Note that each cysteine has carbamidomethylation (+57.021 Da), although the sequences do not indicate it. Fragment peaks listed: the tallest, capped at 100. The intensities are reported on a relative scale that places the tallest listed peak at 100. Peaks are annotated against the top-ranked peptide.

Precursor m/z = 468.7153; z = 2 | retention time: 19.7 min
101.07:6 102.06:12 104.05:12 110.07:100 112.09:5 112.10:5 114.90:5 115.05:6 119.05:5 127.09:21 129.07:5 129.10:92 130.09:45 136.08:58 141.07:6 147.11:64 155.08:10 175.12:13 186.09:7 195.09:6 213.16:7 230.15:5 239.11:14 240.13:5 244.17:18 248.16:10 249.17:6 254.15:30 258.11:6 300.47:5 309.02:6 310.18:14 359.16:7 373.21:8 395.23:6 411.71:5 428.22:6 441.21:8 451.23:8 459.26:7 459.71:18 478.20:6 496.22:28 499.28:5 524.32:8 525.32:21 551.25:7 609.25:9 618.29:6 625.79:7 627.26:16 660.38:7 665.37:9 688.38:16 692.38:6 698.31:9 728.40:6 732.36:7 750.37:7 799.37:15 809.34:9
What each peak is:
y1 +K: 147.11
y2 +Y: 310.18
y3 +M: 441.21
y5 +EQ: 698.31
y6 +T: 799.37
b2 +HT: 239.11
b4 +EQ: 496.22
b5 +M: 627.26
y1-H2O: 129.10
y1-NH3: 130.09
b4-H2O: 478.20
b5-H2O: 609.25
p-H2O++: 459.71
EQ internal: 258.11
TEQ internal: 359.16
imm Q: 101.07
imm E: 102.06
imm M: 104.05
imm H: 110.07
imm Y: 136.08
Hits:
1. HTEQMYK [0.95]
Mass error: -1.1 ppm
Share of listed intensity explained: 61%
Bond coverage: 5 of 6
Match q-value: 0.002
Protein: Actin-related protein 2/3 complex subunit 4 (Arpc4, P59999)
Location: 122-128
Observed mass: 935.416 Da

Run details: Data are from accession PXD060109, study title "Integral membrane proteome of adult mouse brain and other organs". The sample was prepared from Mus musculus. Experimental condition: genotype: wild type; material: spleen; extract: integral membrane fraction (carbonate-extracted); time: adult. Proteins were digested with trypsin.